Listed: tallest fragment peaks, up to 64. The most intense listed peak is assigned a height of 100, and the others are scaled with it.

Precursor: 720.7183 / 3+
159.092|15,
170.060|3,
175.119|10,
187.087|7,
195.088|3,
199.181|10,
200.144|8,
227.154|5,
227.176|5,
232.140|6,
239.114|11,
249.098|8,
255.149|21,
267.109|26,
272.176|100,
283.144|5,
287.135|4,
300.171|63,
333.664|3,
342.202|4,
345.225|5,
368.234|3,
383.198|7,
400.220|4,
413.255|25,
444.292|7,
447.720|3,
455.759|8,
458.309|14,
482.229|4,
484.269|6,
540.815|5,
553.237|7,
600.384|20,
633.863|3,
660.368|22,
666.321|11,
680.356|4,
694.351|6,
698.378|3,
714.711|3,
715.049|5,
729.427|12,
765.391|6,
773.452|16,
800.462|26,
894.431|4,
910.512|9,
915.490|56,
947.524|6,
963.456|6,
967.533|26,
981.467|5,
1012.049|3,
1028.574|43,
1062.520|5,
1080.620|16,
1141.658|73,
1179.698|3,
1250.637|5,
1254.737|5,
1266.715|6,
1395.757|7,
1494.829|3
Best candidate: HESAQLVESVLGHISDALVR
Reliability: 99%
Modified residues: none
Molecular formula: C93H154N28O31
Matched intensity: 36%
From protein: Integration host factor subunit alpha (ihfA, A1B366)
Residues: 24-43
Neutral mass: 2159.133 Da
Stretches of unproven order: S3-Q5, S15-D16, A17-V19
Peak assignments: 175.119 = y1+; 458.309 = y4+; 660.368 = y6+; 773.452 = y7+; 910.512 = y8+; 455.759 = y8++; 967.533 = y9+; 484.269 = y9++; 1080.620 = y10+; 540.815 = y10++; 1266.715 = y12+; 633.863 = y12++; 1395.757 = y13+; 698.378 = y13++; 1494.829 = y14+; 947.524 = y18++; 1012.049 = y19++; 267.109 = b2+; 553.237 = b5+; 666.321 = b6+; 333.664 = b6++; 765.391 = b7+; 383.198 = b7++; 894.431 = b8+; 447.720 = b8++; 981.467 = b9+; 1250.637 = b12+; 694.351 = b13++; 249.098 = b2-H2O+; 963.456 = b9-H2O+; 482.229 = b9-H2O++; 1062.520 = b10-H2O+; 239.114 = a2+; 714.711 = prec-H2O+++; 715.049 = prec-NH3+++; 287.135 = int. SAQ; 342.202 = int. LVE; 400.220 = int. SAQL
Likely co-fragmented peptide: WILIDAEGVVLGR (2+, m/z 720.91): 232.140 = y2+; 300.171 = b2+; 345.225 = y3+; 413.255 = b3+; 444.292 = y4+; 600.384 = y6+; 729.427 = y7+; 800.462 = y8+; 915.490 = y9+; 1028.574 = y10+; 1141.658 = y11+; 1254.737 = y12+

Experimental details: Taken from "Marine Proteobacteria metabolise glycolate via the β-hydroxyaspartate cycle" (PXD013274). In terms of species, the sample is from Paracoccus denitrificans PD1222. Recorded for this sample: strain: PD1222; material: cells; time: mid-exponential phase; extract: SDS lysate, tryptic peptides (SP3). Proteins were cut into peptides with trypsin. Data acquired on Q Exactive.